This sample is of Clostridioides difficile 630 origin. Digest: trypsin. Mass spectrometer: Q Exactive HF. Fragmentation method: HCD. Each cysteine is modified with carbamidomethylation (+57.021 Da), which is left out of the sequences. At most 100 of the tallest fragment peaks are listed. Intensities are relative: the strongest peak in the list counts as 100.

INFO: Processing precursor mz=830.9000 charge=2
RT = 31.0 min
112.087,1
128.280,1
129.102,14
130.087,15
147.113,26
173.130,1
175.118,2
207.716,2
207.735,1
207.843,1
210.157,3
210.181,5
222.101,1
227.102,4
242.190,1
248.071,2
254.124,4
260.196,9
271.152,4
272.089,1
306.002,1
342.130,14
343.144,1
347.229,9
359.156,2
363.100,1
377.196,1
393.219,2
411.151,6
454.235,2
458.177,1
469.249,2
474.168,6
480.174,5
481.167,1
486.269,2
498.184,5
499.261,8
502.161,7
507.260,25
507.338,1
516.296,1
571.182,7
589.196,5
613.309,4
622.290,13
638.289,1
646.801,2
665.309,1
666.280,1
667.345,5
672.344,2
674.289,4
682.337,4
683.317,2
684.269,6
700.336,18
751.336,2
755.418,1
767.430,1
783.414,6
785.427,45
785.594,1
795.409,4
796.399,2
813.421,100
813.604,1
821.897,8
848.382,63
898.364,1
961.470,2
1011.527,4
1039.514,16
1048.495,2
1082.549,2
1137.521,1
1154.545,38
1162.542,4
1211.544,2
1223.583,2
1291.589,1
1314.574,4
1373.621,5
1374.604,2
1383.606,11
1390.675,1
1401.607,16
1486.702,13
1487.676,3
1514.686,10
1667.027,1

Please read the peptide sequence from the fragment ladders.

The precursor at m/z 830.9000, charge 2+, has a neutral mass of 1659.785 Da.

Take water plus a proton (19.018) as the start and read the y series from the C-terminus:
y1 147.113: +128.095 = K
y2 260.196: +113.083 = L/I
y3 347.229: +87.033 = S
y4 507.260: +160.031 = C(+57.02)
y5 622.290: +115.030 = D
y6 751.336: +129.046 = E
y7 848.382: +97.046 = P
y8 961.470: +113.088 = L/I
y9 1048.495: +87.025 = S
y10 1162.542: +114.047 = N
y11 1291.589: +129.047 = E
y12 1390.675: +99.086 = V
Beyond the last y ion, up to the whole peptide (MH+): 270.12 = a gap, not read here

b series, reading in from the N-terminus, initial value a proton (1.007):
b(n) 271.152: +270.145 = perhaps N + R (order unknown)
b(n) 499.261: +228.109 = perhaps D + L/I, or E + V, or M + P (order unknown)
b(n) 613.309: +114.048 = N
b(n) 700.336: +87.027 = S
b(n) 813.421: +113.085 = L/I
b(n) 1039.514: +226.093 = perhaps E + P (order unknown)
b(n) 1154.545: +115.031 = D
b(n) 1314.574: +160.029 = C(+57.02)
b(n) 1401.607: +87.033 = S
b(n) 1514.686: +113.079 = L/I
Delta mass, final b ion to full peptide (MH+ minus water): 128.10 = K

Together the steps give [gap 270.145]VENSLPEDCSLK, with each open stretch written as its mass. Any L could be I.

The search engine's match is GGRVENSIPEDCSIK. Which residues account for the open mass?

270.145: GGR, 270.144 by calculation
Total: 1659.789 Da calculated, 1659.785 Da from the precursor.

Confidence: 99%
Annotation:
- 112.087: imm. R-NH3
- 129.102: y1-H2O
- 130.087: y1-NH3
- 147.113: y1
- 227.102: int(PE)
- 248.071: int(CS)
- 254.124: b3-NH3
- 260.196: y2
- 271.152: b3
- 342.130: int(PED)
- 347.229: y3
- 363.100: int(DCS)
- 499.261: b5
- 502.161: int(PEDC)
- 507.260: y4
- 589.196: int(PEDCS)
- 613.309: b6
- 622.290: y5
- 672.344: a7
- 682.337: b7-H2O
- 683.317: b7-NH3
- 700.336: b7
- 751.336: y6
- 785.427: a8
- 795.409: b8-H2O
- 796.399: b8-NH3
- 813.421: b8
- 821.897: parent-H2O^2+
- 848.382: y7
- 961.470: y8
- 1011.527: a10
- 1039.514: b10
- 1048.495: y9
- 1137.521: b11-NH3
- 1154.545: b11
- 1162.542: y10
- 1291.589: y11
- 1314.574: b12
- 1373.621: y12-NH3
- 1383.606: b13-H2O
- 1390.675: y12
- 1401.607: b13
- 1486.702: a14
- 1514.686: b14